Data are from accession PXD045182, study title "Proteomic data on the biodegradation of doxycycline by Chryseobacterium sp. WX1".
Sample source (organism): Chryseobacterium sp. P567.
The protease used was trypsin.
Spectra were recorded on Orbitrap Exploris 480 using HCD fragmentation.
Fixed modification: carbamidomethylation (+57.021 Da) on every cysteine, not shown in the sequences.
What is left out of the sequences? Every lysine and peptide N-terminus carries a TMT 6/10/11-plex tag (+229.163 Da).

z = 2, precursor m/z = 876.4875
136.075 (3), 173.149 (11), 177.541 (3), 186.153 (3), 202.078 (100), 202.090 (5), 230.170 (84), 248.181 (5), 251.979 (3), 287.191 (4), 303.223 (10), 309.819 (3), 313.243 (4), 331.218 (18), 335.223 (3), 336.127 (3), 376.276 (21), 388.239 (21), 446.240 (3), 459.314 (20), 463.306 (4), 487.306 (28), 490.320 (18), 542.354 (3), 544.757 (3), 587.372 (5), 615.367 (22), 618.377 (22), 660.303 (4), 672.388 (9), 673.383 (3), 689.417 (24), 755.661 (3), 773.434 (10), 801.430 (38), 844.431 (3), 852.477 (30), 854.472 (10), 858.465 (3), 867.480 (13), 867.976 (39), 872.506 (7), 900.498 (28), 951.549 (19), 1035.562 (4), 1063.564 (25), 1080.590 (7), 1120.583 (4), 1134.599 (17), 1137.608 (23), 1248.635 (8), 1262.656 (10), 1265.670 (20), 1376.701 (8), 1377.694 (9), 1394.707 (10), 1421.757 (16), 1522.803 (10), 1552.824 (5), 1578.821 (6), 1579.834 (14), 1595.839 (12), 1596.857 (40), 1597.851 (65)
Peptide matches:
* TGVQGEVYAQNK | secure
PTMs: only the fixed ones
Chemical formula: C71[13C]8H128N18[15N]2O24
Calculated mass: 1750.9619 Da
Intensity explained: 65%
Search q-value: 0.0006
From protein: Transporter (EU348_12580, A0A411DNV3)
Protein positions: 244-255
Precursor neutral mass: 1750.960 Da
Order not shown by the fragments: none
Peak annotations:
* 136.075 = imm(Y)
* 230.170 = intact tag
* 303.223 = a1
* 331.218 = b1
* 376.276 = y1
* 388.239 = b2
* 459.314 = a3
* 487.306 = b3
* 490.320 = y2
* 587.372 = a4
* 615.367 = b4
* 618.377 = y3
* 672.388 = b5
* 689.417 = y4
* 773.434 = a6
* 801.430 = b6
* 852.477 = y5
* 867.480 = parent-H2O++
* 867.976 = parent-NH3++
* 872.506 = a7
* 900.498 = b7
* 951.549 = y6
* 1035.562 = a8
* 1063.564 = b8
* 1080.590 = y7
* 1120.583 = y8-NH3
* 1134.599 = b9
* 1137.608 = y8
* 1248.635 = y9-NH3
* 1262.656 = b10
* 1265.670 = y9
* 1376.701 = b11
* 1377.694 = b11 isotope
* 1421.757 = y11